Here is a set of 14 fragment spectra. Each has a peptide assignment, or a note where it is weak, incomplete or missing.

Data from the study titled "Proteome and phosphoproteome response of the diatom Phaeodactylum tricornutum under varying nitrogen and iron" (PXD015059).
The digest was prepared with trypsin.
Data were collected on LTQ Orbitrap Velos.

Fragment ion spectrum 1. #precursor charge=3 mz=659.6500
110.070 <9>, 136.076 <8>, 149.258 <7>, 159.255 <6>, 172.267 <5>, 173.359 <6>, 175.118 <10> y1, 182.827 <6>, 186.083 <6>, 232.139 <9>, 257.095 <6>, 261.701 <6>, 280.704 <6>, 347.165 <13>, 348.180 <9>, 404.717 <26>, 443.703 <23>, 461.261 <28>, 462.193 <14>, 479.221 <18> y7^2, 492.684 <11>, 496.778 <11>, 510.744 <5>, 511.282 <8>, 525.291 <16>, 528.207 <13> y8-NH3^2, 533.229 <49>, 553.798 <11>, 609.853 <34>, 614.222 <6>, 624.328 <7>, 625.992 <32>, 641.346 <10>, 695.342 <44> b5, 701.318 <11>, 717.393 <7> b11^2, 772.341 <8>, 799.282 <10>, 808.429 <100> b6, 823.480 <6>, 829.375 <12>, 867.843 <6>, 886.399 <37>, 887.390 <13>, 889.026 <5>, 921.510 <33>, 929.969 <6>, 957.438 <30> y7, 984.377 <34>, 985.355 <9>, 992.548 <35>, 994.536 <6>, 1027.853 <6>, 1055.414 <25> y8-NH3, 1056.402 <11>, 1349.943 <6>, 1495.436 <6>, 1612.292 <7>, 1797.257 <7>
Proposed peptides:
#1 FFTWLLPDRTRS(ph)DSR | tentative
#2 FFTWLLPDRTRSDS(ph)R | tentative
Same sequence; the site is what is uncertain.

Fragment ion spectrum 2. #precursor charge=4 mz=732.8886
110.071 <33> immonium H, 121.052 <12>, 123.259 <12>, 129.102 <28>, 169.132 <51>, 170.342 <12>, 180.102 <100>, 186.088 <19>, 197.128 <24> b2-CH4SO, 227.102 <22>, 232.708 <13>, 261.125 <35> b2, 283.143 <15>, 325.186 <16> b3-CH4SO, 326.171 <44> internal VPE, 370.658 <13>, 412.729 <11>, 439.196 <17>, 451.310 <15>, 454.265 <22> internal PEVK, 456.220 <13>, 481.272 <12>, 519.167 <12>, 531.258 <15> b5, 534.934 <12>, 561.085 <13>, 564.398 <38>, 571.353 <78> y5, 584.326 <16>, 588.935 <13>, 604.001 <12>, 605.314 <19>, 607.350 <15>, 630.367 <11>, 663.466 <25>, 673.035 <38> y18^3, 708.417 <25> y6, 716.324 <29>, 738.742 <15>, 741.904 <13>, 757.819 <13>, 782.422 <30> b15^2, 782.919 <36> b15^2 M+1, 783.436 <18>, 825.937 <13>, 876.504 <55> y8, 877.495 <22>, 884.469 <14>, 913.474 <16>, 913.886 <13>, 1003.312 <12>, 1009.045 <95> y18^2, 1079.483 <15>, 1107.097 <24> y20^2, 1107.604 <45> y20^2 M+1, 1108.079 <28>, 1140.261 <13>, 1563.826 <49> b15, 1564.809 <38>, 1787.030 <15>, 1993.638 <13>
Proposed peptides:
#1 LM(ox)QAAGQPVPEVKPTFEVNPAHPLVSR | fairly confident

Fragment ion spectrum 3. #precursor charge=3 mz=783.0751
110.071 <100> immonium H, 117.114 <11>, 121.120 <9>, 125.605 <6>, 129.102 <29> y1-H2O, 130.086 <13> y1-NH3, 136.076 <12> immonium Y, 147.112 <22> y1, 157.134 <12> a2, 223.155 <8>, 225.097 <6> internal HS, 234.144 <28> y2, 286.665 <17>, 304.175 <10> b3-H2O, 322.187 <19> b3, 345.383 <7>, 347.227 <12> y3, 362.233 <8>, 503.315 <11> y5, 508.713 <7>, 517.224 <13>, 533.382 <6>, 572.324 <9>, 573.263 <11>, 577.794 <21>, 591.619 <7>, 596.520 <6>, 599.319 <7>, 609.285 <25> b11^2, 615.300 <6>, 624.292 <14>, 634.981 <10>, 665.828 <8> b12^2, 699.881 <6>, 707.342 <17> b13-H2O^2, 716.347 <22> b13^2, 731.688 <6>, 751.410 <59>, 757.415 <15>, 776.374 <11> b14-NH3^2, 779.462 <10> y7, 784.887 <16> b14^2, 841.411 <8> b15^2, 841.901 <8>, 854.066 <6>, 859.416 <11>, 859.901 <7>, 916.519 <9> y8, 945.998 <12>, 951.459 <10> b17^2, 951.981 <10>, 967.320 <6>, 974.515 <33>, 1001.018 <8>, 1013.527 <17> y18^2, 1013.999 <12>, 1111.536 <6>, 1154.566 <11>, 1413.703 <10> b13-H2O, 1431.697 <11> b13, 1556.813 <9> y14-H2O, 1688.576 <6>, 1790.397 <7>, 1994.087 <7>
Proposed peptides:
#1 ALHSAHRDEEALTHLYGVLSK | confident

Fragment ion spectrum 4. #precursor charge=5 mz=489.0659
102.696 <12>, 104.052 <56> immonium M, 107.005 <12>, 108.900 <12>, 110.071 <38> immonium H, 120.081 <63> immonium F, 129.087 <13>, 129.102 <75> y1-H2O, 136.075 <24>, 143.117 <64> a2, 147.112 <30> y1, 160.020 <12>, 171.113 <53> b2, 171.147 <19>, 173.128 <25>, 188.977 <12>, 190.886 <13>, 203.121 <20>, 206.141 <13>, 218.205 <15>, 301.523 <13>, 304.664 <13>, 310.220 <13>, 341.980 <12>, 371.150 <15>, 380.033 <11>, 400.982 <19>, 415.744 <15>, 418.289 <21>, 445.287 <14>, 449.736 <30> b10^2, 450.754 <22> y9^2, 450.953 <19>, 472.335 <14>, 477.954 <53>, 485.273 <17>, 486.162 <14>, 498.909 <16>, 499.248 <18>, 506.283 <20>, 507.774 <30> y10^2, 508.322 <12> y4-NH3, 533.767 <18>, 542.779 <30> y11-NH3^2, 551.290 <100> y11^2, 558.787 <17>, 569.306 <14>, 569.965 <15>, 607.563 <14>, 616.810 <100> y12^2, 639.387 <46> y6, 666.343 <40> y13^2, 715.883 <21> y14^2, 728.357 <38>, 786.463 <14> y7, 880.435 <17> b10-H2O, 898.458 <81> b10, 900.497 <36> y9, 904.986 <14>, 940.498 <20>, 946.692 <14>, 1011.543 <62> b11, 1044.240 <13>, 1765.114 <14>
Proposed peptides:
#1 VAASAKPGDTIVVMSNGGFGGLHKK | fairly confident

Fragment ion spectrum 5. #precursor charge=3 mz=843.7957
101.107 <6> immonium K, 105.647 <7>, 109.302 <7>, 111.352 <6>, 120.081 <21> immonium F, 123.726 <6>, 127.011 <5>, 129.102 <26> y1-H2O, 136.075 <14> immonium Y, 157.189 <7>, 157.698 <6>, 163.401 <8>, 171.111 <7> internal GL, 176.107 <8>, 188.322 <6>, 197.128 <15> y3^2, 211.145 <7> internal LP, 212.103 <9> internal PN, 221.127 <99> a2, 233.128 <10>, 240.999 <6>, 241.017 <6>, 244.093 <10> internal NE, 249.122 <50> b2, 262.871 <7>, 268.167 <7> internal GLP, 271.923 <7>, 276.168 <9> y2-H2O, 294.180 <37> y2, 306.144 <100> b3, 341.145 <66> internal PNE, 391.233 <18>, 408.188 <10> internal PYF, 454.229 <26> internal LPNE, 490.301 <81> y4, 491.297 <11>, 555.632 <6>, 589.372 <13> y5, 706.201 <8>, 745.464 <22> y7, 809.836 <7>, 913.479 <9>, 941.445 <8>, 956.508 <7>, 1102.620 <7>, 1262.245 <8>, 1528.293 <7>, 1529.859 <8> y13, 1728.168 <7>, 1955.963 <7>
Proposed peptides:
#1 TFGLPNEIKPYFYTLGVVPVFK | fairly confident

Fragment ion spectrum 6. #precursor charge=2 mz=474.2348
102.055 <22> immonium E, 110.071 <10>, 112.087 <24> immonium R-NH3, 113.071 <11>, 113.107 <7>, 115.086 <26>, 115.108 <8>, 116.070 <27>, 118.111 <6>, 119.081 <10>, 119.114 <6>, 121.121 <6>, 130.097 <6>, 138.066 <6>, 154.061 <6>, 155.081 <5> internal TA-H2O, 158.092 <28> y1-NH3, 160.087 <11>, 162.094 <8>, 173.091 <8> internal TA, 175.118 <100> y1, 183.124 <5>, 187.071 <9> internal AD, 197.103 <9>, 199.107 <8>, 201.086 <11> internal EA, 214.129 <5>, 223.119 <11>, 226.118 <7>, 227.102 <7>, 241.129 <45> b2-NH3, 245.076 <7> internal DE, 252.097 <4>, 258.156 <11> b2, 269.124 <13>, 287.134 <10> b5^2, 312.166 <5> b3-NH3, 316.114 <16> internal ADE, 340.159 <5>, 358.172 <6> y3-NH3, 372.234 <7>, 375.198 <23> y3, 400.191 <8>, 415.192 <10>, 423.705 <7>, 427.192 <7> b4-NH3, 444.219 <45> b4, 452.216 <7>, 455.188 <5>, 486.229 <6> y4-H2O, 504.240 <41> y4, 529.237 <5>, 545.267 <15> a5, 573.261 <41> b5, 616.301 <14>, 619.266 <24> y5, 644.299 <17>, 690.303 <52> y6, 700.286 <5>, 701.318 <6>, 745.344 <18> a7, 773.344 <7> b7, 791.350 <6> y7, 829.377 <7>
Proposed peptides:
#1 RTADEEAR | leaning

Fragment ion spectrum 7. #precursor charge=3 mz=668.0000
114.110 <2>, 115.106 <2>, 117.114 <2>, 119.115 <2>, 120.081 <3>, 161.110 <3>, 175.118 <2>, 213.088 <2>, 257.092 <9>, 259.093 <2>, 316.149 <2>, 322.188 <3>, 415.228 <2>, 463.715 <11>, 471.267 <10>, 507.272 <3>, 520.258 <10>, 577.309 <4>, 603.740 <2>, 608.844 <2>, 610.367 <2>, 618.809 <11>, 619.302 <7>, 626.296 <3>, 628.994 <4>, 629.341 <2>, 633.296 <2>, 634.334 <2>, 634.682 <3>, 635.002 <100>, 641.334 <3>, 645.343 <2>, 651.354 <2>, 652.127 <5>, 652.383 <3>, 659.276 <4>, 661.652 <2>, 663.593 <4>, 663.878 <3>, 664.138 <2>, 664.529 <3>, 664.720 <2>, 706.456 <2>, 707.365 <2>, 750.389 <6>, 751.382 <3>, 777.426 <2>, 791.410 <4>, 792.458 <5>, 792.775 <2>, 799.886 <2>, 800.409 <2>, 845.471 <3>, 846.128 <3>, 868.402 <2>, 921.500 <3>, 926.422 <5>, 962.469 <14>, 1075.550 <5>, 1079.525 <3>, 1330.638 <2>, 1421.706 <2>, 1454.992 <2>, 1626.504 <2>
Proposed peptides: no reliable match

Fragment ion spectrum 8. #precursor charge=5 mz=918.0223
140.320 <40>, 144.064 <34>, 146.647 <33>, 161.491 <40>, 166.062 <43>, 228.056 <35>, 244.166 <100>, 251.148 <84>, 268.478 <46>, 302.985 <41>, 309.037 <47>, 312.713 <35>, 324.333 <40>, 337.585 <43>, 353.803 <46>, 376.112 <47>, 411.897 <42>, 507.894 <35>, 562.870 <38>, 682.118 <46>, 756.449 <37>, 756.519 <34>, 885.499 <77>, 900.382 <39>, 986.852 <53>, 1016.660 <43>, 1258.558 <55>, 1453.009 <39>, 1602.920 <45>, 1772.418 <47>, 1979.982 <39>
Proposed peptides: no reliable match

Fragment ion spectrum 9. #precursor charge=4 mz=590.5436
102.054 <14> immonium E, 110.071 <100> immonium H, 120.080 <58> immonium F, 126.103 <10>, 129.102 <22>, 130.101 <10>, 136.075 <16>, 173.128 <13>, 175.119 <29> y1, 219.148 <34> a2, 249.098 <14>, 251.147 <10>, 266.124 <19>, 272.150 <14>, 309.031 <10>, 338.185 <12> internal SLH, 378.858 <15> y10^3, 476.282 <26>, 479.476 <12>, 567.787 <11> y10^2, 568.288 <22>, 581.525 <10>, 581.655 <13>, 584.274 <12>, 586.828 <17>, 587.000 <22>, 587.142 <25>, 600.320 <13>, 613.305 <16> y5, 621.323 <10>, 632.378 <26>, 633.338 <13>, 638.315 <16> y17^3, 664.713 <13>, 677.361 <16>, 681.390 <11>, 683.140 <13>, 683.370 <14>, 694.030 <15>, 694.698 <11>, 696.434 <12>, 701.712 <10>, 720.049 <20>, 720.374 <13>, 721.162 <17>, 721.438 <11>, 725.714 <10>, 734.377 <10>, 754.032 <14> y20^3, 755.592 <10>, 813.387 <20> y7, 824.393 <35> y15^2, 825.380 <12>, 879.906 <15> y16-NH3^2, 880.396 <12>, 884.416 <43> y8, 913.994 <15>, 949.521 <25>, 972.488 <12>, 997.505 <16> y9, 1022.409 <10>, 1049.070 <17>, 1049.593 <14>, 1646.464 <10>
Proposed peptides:
#1 VFSLHQPDAVMHLAAESHVDR | fairly confident

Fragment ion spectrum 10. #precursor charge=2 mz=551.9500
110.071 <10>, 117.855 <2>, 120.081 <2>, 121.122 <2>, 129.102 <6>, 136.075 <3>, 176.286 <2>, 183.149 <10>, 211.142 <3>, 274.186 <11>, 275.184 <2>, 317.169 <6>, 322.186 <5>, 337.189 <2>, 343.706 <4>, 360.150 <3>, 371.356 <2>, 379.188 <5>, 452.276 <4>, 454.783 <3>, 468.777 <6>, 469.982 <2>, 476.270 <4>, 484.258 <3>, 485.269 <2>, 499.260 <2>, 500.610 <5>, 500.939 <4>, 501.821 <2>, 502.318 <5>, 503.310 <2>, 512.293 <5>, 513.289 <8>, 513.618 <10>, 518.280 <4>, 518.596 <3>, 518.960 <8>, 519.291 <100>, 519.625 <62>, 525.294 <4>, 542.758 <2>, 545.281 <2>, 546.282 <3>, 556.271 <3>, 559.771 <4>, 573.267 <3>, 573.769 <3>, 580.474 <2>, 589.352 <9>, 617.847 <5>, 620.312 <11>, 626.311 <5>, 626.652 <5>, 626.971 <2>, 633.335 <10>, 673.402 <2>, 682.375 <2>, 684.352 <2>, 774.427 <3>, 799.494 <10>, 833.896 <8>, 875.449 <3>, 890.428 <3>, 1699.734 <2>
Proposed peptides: not identified

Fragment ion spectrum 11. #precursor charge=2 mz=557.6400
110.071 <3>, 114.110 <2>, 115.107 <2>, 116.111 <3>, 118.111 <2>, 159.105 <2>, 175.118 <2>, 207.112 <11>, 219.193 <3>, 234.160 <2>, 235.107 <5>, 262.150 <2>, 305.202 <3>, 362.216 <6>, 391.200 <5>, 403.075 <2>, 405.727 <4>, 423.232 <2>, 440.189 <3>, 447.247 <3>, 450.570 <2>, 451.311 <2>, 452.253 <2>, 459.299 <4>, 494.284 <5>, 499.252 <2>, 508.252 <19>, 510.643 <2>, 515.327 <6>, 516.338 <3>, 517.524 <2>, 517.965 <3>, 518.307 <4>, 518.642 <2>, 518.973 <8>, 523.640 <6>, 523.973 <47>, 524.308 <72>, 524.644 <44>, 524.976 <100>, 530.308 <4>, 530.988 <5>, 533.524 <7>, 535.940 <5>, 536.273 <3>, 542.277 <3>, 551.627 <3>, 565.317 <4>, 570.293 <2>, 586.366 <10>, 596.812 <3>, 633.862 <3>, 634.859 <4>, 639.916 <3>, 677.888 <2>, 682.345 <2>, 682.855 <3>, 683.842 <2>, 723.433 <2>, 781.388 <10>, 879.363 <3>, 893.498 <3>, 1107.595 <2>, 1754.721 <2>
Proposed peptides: no confident match

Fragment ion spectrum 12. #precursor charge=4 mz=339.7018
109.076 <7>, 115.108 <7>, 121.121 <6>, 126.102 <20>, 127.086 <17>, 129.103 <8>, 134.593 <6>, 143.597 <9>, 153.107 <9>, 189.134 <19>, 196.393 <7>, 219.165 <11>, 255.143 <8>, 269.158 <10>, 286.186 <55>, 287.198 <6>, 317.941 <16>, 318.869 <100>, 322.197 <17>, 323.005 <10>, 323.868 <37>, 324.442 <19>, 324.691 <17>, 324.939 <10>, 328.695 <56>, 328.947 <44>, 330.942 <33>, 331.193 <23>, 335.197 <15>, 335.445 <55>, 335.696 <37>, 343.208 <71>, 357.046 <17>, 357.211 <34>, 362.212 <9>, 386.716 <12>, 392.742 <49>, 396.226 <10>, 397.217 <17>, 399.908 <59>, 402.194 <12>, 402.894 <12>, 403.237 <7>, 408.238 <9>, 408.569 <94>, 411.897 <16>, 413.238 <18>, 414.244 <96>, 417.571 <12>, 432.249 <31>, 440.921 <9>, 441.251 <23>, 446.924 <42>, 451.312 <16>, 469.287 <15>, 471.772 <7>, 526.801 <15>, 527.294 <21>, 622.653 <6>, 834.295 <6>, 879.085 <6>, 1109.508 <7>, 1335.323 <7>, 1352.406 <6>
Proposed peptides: not identified

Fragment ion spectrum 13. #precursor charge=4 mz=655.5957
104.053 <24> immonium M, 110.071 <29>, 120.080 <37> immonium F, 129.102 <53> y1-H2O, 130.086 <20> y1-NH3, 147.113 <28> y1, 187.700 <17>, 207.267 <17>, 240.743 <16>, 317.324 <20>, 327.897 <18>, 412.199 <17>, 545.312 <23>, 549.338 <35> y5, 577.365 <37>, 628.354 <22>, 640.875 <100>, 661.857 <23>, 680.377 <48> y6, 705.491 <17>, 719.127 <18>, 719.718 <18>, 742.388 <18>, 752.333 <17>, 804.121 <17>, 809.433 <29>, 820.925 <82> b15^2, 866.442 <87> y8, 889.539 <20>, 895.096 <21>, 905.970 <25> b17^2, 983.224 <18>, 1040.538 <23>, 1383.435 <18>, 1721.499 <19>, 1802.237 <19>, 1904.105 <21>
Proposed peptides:
#1 KIAQLEEDLKTAQGDLGEMFGVVK | fairly confident

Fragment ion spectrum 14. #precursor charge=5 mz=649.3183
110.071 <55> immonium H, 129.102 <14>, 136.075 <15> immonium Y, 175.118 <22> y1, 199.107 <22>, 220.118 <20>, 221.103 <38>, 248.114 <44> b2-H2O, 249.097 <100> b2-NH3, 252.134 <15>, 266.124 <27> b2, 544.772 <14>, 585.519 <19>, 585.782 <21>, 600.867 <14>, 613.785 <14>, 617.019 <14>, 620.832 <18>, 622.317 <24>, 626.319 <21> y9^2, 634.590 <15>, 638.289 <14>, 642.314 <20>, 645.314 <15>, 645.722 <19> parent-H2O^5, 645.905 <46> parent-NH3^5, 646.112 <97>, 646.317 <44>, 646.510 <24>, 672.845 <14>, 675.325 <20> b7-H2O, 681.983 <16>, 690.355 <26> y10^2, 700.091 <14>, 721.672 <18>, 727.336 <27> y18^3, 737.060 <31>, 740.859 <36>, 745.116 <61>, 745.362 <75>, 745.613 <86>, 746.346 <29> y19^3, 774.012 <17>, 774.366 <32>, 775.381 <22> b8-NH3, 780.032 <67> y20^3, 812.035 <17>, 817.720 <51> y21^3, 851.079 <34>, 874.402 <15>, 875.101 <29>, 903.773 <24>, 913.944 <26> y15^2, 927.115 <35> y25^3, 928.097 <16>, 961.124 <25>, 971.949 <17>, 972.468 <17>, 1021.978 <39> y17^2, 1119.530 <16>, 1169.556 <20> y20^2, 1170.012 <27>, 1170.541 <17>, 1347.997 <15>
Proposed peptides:
#1 QHPTASAVITGHTDSTGSDKYNQWLSERR | fairly confident